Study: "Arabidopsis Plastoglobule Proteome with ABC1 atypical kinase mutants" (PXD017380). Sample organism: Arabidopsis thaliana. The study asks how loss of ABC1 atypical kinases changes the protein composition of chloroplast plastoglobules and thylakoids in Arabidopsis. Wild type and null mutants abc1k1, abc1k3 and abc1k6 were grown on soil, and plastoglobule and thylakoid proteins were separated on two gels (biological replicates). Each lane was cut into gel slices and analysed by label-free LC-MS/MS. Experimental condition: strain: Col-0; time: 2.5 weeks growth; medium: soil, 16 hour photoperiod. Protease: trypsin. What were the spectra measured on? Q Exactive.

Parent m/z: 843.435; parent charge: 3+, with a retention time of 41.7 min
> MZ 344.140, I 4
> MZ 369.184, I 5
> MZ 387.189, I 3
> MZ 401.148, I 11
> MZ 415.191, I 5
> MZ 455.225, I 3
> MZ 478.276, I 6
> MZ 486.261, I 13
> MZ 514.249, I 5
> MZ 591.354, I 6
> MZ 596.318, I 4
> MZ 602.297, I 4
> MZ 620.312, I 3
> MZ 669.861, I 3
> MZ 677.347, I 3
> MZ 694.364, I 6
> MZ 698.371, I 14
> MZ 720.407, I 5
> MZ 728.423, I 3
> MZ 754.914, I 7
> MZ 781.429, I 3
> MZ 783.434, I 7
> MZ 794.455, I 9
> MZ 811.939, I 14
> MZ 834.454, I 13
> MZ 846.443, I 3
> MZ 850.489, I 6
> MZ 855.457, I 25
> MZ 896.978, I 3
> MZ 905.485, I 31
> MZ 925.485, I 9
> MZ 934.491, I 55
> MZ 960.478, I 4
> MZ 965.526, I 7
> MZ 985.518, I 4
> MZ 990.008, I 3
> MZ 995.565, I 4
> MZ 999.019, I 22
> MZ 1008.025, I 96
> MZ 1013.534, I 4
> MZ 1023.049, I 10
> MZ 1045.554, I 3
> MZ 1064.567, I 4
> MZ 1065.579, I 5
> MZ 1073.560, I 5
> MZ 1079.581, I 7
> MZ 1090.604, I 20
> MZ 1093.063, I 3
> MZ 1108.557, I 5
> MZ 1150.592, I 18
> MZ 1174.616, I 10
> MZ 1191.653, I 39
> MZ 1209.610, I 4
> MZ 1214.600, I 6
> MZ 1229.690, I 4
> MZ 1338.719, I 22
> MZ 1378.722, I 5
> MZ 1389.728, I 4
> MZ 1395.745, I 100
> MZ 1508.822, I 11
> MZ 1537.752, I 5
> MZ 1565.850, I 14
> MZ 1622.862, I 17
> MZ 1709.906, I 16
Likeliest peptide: VEDGIFGTSGGIGFTK[+57.0215]ANELFVGR [90%]
PTMs: carbamidomethylation on K16
Explained intensity: 81%
Bond coverage: 18 of 23
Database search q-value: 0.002
Neutral mass: 2527.283 Da
Ion assignments:
- y4, 478.276
- a5, 486.261
- b5, 514.249
- y5, 591.354
- y11++, 669.861
- y12++, 698.371
- y6, 720.407
- y13++, 754.914
- y14++, 783.434
- y15++, 811.939
- y7, 834.454
- y16-H2O++, 846.443
- y16++, 855.457
- y17-H2O++, 896.978
- y8, 905.485
- y18-H2O++, 925.485
- y18++, 934.491
- b19-H2O++, 960.478
- y19-H2O++, 999.019
- y19++, 1008.025
- y20++, 1064.567
- y9, 1090.604
- y21++, 1093.063
- y22++, 1150.592
- y10-NH3, 1174.616
- y10, 1191.653
- y11, 1338.719
- y12-NH3, 1378.722
- y12, 1395.745
- y13, 1508.822
- y14, 1565.850
- y15, 1622.862
- y16, 1709.906